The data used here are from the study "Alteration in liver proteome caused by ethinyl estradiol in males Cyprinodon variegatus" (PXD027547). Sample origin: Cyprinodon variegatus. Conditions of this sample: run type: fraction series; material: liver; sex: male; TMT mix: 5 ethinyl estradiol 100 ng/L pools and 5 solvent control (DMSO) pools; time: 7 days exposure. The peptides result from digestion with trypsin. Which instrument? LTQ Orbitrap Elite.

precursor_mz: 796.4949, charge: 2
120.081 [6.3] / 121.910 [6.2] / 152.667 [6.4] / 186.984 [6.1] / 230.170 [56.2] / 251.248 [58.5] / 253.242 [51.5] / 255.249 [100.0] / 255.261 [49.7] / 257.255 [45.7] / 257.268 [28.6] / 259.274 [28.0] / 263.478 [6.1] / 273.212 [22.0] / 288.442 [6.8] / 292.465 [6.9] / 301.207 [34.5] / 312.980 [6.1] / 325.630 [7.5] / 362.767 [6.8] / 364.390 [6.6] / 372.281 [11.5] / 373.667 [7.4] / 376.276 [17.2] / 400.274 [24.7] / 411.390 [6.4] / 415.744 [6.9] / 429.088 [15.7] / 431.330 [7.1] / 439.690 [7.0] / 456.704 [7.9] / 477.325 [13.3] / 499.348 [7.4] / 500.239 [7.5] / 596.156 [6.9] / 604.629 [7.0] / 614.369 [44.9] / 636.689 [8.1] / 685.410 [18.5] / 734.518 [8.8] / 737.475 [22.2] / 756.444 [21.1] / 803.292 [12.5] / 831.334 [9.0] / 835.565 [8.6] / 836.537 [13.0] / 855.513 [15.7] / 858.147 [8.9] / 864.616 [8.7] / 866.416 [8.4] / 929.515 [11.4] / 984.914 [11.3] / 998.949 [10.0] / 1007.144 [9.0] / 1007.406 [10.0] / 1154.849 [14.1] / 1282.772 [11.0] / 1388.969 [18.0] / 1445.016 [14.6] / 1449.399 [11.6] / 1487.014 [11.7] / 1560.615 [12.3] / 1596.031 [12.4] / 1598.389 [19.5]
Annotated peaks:
  376.276 y1+
  477.325 y2+
  737.475 y4+
  836.537 y5+
  301.207 b1+
  400.274 b2+
  499.348 b3+
  614.369 b4+
  685.410 b5+
  756.444 b6+
  855.513 b7+
  273.212 a1+
  372.281 a2+
  120.081 F immonium
  230.170 intact tag
Best candidate: [+229.1629]-AVVDAAVFLTK[+229.1629] (prob. 0.99)
Calculated mass: 1590.9751 Da; Error: +0.1 ppm; Cleavages seen: 9 of 10; Organism: Cyprinodon variegatus; Observed mass: 1590.975 Da; Residues whose order the peaks leave open: F8-L9